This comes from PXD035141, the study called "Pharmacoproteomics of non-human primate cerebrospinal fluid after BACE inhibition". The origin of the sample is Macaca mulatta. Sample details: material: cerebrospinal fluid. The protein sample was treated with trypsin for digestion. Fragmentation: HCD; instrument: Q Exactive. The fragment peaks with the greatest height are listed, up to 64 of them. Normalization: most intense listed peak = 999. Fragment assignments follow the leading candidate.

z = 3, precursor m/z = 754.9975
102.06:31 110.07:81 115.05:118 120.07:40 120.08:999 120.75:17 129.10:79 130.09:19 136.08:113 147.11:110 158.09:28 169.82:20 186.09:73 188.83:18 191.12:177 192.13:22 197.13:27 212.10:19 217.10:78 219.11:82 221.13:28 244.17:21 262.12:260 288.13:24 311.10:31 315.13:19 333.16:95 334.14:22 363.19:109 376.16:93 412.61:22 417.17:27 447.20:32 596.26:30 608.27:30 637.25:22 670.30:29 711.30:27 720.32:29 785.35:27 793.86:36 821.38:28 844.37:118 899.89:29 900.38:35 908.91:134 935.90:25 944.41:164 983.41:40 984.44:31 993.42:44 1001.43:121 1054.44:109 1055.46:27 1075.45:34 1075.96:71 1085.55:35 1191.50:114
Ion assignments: immonium E (102.06), immonium H (110.07), b1 (115.05), immonium F (120.08), y1-H2O (129.10), y1-NH3 (130.09), y1 (147.11), int. NA-CO (158.09), int. NA (186.09), b2 (262.12), int. NAE (315.13), int. FNA (333.16), y3 (363.19), b3 (376.16), b4 (447.20), y10++ (596.26), y12++ (720.32), y13-NH3++ (785.35), y13++ (793.86), y14++ (844.37), y15-H2O++ (899.89), y15-NH3++ (900.38), y15++ (908.91), y16-NH3++ (935.90), y16++ (944.41), y8 (983.41), y17++ (1001.43), y9 (1054.44), y10 (1191.50)
Best match: [+43.0058]-AFNAETFTFHADMC[+57.0215]TLSEK (prob. 0.75) or something unlisted (prob. 0.25)